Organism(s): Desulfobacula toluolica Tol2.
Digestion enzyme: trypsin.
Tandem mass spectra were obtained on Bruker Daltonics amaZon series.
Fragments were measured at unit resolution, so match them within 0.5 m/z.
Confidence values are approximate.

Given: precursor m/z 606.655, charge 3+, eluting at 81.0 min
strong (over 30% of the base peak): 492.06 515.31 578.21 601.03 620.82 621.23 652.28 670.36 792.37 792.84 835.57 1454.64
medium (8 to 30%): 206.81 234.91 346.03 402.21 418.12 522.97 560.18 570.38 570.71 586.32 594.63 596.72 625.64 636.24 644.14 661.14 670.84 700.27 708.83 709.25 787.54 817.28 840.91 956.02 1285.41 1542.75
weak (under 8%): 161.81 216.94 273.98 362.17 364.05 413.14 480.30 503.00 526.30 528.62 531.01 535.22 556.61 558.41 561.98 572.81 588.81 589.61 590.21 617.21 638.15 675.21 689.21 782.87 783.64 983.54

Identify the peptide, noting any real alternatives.
FSEDVTRPVSNAIQVR
Assignment confidence: almost certain, 99%

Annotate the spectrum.
b2-H2O (216.94), b2 (234.91), y2 (273.98), b3-H2O (346.03), b3 (364.05), y3 (402.21), b7²⁺ (418.12), y9²⁺ (492.06), y4 (515.31), y14³⁺ (528.62), b5-H2O or b10²⁺ (560.18), y10²⁺ (570.71), b5 (578.21), y5 (586.32), precursor-H2O³⁺ (601.03), y11²⁺ (620.82), b12²⁺ (652.28), y12²⁺ (670.36), y6 (700.27), b13²⁺ (708.83), y14-H2O²⁺ (783.64), y7 (787.54), y14²⁺ (792.37), b7-H2O (817.28), b7 or y15²⁺ (835.57), y9 (983.54), y13 (1454.64)

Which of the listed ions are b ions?
b2, b3, b5, b7, b12 and b13.

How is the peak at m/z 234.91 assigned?
The m/z 234.91 peak is b2, meaning the first 2 residues (FS), charge 1+.